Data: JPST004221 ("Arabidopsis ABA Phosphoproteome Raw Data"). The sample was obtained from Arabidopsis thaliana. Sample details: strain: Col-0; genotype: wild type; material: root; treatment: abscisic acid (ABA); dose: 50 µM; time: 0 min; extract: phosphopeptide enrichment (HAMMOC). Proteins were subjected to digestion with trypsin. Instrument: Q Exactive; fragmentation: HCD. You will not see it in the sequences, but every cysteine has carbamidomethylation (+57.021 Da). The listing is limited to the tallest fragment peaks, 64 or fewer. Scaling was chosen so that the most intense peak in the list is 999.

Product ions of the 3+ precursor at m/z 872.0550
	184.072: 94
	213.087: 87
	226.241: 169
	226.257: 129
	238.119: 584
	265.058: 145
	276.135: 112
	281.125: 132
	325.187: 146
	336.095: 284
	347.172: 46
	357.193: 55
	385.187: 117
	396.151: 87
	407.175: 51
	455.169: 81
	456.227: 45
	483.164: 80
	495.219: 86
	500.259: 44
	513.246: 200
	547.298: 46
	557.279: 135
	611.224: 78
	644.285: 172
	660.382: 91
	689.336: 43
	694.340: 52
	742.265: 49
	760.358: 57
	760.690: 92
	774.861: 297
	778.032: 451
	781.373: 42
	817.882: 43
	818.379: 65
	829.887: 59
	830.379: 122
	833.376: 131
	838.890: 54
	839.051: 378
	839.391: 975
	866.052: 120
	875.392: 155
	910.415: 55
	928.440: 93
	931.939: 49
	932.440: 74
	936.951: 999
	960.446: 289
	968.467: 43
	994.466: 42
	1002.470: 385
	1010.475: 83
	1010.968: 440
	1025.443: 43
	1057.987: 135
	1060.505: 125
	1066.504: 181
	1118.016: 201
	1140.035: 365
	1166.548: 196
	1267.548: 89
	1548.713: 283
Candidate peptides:
#1 S[Phospho]PAFQMPVQPALNQDESHGPNNR, high, 99%
Elemental formula: C107H165N34O39PS
Monoisotopic mass: 2613.1431 Da
Intensity explained: 67%
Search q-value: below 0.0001
Neutral mass: 2613.143 Da
Assigned peaks: 936.951 = y17^2, 839.391 = prec-98^3, 238.119 = b3-98, 1002.470 = y18^2, 1140.035 = y20^2, 774.861 = y14^2, 336.095 = b3, 1548.713 = y14, 513.246 = b5-98, 1166.548 = y21-18^2, 1066.504 = y19^2, 644.285 = b6-98, 325.187 = int(PVQ), 265.058 = b2, 557.279 = y5, 1057.987 = y19-17^2, 830.379 = y15-17^2, 866.052 = prec-18^3, 385.187 = b4-98, 276.135 = int(FQ), 928.440 = y17-17^2, 760.690 = y20^3 M+1, 1267.548 = y11, 455.169 = a4, 483.164 = b4, 611.224 = b5, 829.887 = y15-18^2, 760.358 = y20^3, 910.415 = y8, 838.890 = y15^2, 694.340 = y6, 407.175 = int(FQM), 742.265 = b6, 347.172 = int(AFQ), 456.227 = int(QMPV), 500.259 = y4, 968.467 = b9-98, 1025.443 = y9, 781.373 = y7